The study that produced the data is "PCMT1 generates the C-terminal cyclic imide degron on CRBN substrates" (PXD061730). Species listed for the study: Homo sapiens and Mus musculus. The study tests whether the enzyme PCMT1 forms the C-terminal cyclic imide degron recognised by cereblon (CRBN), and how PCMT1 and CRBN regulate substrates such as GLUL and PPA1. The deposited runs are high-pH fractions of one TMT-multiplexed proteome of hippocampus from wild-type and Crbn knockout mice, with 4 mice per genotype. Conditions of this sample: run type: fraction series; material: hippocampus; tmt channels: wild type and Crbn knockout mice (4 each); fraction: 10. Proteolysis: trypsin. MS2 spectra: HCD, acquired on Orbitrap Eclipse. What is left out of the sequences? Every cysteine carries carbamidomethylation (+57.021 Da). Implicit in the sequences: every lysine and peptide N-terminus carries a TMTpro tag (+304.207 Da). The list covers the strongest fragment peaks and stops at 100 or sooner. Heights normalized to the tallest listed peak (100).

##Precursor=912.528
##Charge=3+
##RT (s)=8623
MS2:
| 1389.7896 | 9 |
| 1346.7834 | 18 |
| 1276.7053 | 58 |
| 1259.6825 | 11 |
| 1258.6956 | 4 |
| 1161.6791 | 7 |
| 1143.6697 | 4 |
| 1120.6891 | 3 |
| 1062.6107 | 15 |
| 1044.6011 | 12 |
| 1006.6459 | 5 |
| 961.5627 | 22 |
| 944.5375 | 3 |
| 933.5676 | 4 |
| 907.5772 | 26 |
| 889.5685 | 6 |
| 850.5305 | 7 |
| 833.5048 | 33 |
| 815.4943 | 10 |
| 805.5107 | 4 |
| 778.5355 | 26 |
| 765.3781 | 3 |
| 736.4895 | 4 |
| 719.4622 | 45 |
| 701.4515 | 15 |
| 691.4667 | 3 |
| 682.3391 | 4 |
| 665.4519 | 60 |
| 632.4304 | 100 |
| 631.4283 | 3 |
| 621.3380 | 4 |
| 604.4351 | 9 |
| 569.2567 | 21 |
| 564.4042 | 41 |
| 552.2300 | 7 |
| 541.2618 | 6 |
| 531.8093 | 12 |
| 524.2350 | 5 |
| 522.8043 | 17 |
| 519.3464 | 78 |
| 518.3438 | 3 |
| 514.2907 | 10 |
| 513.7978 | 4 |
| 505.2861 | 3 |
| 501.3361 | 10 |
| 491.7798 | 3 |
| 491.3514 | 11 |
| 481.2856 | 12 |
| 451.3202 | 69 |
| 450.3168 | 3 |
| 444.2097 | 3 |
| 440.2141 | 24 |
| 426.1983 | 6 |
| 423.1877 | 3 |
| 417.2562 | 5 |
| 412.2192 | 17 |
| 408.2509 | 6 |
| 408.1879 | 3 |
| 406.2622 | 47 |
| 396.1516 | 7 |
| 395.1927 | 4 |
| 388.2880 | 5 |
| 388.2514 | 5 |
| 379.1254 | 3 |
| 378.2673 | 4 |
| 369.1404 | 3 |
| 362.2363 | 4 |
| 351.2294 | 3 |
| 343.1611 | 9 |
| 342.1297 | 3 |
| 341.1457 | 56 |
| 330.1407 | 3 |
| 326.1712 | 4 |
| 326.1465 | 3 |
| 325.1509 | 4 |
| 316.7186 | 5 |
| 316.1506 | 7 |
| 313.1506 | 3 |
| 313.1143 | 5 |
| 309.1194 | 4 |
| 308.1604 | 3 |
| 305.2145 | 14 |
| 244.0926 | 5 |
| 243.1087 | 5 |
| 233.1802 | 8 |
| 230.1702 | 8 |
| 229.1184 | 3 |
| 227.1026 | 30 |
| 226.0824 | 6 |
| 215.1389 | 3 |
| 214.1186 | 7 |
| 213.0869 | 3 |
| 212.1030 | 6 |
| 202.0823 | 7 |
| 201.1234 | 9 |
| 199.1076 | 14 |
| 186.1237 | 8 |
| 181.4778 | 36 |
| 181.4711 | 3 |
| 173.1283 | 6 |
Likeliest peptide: TILSNQTVDIPENVEITLK, confident
Modified residues: only the fixed ones
Formula: C109[13C]14H209N25[15N]4O39
Calculated mass: 2734.5614 Da
Matched intensity: 79%
Neutral mass: 2734.562 Da
Order not fixed by the main ion series: P11-E12
Fragment matches: {"173.1283": "int LS-CO", "186.1237": "int NV-CO", "199.1076": "int PE-CO", "201.1234": "int LS", "202.0823": "int SN", "214.1186": "int NV", "215.1389": "int IT", "226.0824": "int EN-H2O", "227.1026": "int PE", "229.1184": "int DI", "243.1087": "int NQ", "244.0926": "int EN", "305.2145": "tag ion", "316.1506": "int TVD", "325.1509": "int ENV-H2O", "326.1712": "int DIP", "330.1407": "int SNQ", "341.1457": "int PEN", "343.1611": "int ENV", "378.2673": "a1", "406.2622": "b1", "440.2141": "int PENV", "444.2097": "int QTVD", "451.3202": "y1", "491.3514": "a2", "501.3361": "b2-H2O", "519.3464": "b2", "564.4042": "y2", "569.2567": "int PENVE", "604.4351": "a3", "632.4304": "b3", "665.4519": "y3", "682.3391": "int PENVEI", "691.4667": "a4", "701.4515": "b4-H2O", "719.4622": "b4", "778.5355": "y4", "805.5107": "a5", "815.4943": "b5-H2O", "833.5048": "b5", "889.5685": "y5-H2O", "907.5772": "y5", "933.5676": "a6", "944.5375": "b6-NH3", "961.5627": "b6", "1006.6459": "y6", "1044.6011": "b7-H2O", "1062.6107": "b7", "1120.6891": "y7", "1143.6697": "b8-H2O", "1161.6791": "b8", "1258.6956": "b9-H2O", "1259.6825": "b9-NH3", "1276.7053": "b9", "1346.7834": "y9", "1389.7896": "b10"}